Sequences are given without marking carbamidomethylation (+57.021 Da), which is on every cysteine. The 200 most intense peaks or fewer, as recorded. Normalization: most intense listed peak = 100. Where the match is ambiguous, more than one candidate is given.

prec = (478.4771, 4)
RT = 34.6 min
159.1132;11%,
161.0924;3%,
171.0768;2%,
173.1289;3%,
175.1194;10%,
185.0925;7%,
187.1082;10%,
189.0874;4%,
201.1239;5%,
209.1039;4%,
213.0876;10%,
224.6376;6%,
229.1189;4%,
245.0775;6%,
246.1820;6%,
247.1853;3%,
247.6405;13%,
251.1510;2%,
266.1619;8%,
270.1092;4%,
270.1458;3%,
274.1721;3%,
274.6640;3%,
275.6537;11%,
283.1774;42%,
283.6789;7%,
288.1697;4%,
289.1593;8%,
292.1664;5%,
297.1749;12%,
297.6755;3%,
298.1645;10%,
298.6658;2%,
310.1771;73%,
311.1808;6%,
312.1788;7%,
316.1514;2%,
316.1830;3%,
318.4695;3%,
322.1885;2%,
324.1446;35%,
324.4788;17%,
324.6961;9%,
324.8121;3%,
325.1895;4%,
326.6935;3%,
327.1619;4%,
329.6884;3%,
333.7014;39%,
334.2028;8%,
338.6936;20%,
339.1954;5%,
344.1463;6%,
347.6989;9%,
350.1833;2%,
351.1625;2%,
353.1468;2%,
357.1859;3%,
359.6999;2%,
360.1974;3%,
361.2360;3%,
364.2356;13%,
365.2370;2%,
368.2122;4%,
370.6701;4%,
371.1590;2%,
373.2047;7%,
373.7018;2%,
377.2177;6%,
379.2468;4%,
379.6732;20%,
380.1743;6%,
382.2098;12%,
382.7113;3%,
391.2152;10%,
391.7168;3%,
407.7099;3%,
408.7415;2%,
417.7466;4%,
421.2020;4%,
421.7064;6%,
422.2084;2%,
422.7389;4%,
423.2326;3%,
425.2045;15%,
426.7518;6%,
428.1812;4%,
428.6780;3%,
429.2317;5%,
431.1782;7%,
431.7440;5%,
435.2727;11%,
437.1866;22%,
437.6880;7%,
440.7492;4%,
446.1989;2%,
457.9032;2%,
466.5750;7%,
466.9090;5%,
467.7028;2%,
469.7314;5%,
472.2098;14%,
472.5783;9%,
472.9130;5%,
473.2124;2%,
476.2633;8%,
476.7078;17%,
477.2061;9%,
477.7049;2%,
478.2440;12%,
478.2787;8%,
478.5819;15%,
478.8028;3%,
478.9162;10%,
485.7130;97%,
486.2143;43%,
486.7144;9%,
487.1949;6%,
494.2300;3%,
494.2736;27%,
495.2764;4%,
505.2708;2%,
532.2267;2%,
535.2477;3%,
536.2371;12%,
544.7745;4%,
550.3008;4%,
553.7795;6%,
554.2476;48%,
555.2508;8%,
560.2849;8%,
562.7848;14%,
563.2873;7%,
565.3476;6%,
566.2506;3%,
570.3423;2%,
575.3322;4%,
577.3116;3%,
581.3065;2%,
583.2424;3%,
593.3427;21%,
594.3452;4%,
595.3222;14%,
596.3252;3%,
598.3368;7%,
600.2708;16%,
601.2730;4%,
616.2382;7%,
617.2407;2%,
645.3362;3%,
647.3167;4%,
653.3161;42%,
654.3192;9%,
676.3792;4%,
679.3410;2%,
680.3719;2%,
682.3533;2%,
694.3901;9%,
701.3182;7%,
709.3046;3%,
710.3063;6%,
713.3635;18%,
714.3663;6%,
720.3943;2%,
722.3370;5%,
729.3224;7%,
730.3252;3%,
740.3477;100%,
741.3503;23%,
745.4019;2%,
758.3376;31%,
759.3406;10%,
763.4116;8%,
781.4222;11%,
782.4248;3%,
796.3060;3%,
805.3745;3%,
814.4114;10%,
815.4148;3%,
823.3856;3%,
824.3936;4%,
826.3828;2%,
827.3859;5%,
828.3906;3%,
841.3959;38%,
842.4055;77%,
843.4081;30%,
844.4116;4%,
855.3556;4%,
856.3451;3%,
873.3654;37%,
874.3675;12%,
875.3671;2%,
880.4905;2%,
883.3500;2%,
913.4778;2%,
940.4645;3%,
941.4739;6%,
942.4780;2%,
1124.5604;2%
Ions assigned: 175.1194 = y1 +R | 312.1788 = y2 +H | 472.2098 = y3 +C | 600.2708 = y4 +Q | 701.3182 = y5 +T | 351.1625 = y5 2+ | 758.3376 = y6 +G | 379.6732 = y6 2+ | 873.3654 = y7 +D | 437.1866 = y7 2+ | 485.7130 = y8 2+ +P | 324.1446 = y8 3+ | 535.2477 = y9 2+ +V | 364.2356 = b3 +LLH | 435.2727 = b4 +A | 598.3368 = b5 +Y | 713.3635 = b6 +D | 357.1859 = b6 2+ | 842.4055 = b7 +E | 421.7064 = b7 2+ | 941.4739 = b8 +V | 583.2424 = y4-NH3 | 370.6701 = y6-H2O 2+ | 371.1590 = y6-NH3 2+ | 855.3556 = y7-H2O | 856.3451 = y7-NH3 | 428.1812 = y7-H2O 2+ | 476.7078 = y8-H2O 2+ | 824.3936 = b7-H2O | 647.3167 = b12-H2O 2+ | 570.3423 = a5 | 814.4114 = a7 | 913.4778 = a8 | 270.1092 = internal-PDG | 322.1885 = internal-LHA | 344.1463 = internal-DEV | 487.1949 = internal-HAYD | 324.4788 = y8 3+ isotope | 324.8121 = y8 3+ 2nd isotope | 365.2370 = b3 isotope | 380.1743 = y6 2+ isotope | 422.2084 = b7 2+ isotope | 437.6880 = y7 2+ isotope | 473.2124 = y3 isotope | 477.2061 = y8-H2O 2+ isotope | 477.7049 = y8-H2O 2+ 2nd isotope | 486.2143 = y8 2+ isotope | 486.7144 = y8 2+ 2nd isotope | 601.2730 = y4 isotope | 714.3663 = b6 isotope | 759.3406 = y6 isotope | 815.4148 = a7 isotope | 843.4081 = b7 isotope | 844.4116 = b7 2nd isotope | 874.3675 = y7 isotope | 875.3671 = y7 2nd isotope | 942.4780 = b8 isotope
Possible sequences: {"LLHAYDEVPDGTQCHR": 0.99}
PTMs: only the fixed ones
Elemental formula: C81H123N25O27S
Theoretical neutral mass: 1909.8741 Da
Share of listed intensity explained: 37%
Bond coverage: 13 of 15
Looks chimeric with: HKLDVTSVEDYK/3 at m/z 478.58, with 266.1619 = b2 | 310.1771 = y2 | 379.2468 = b3 | 425.2045 = y3 | 494.2736 = b4 | 554.2476 = y4 | 593.3427 = b5 | 653.3161 = y5 | 694.3901 = b6 | 740.3477 = y6 | 781.4222 = b7 | 841.3959 = y7 | 880.4905 = b8 | 940.4645 = y8 | 1124.5604 = b10

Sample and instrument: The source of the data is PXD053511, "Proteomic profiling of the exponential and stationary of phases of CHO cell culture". The sample is from Cricetulus griseus. The sample: strain: CHO-K1GS (non-antibody producing); material: cell pellet; medium: CD FortiCHO with 4 mM L-glutamine; treatment: cycloheximide before harvest; dose: 100 µg/ml for 5 min; time: 96 h (exponential phase). Protease for the digest: trypsin. Acquisition: HCD on Orbitrap Eclipse.